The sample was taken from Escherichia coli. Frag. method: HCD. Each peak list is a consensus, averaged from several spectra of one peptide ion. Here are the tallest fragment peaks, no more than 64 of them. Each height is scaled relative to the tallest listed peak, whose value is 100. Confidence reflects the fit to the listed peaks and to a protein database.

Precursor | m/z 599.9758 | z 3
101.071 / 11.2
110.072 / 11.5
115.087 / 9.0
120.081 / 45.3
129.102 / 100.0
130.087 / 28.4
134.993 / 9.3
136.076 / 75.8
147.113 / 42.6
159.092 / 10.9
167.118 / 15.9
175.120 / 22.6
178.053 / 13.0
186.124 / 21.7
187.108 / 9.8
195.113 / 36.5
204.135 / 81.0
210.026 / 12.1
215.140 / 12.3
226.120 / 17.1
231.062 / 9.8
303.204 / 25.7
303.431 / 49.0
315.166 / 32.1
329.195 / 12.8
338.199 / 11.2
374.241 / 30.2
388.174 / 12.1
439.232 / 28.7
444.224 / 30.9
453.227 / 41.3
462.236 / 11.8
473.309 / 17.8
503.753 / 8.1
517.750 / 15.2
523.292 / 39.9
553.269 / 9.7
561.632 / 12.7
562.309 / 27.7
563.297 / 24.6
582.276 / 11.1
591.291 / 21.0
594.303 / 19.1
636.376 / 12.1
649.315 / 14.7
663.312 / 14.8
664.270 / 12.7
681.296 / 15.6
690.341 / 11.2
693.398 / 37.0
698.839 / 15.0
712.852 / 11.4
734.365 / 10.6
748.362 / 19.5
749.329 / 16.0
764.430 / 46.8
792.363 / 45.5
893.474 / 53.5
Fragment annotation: 129.102 y1-18; 204.135 y2; 136.076 imm. Y; 893.474 y9; 764.430 y8; 792.363 b6; 147.113 y1; 453.227 b7^2+; 523.292 y14^3+; 693.398 y7; 444.224 b7-18^2+; 374.241 y4; 130.087 y1-17; 562.309 int YRNK; 303.204 y3; 186.124 y2-18; 748.362 b13^2+; 594.303 parent-17^3+; 473.309 y5; 517.750 b8^2+; 663.312 b11^2+; 664.270 b5; 561.632 y15^3+; 388.174 b6-17^2+; 636.376 y6; 712.852 b12^2+; 187.108 y2-17; 231.062 b2; 553.269 b9^2+
Best candidate: N(deam)DYRNKIEAGYVAVGK (likely) or NDYRN(deam)KIEAGYVAVGK (long shot)
These differ only in where the modification sits.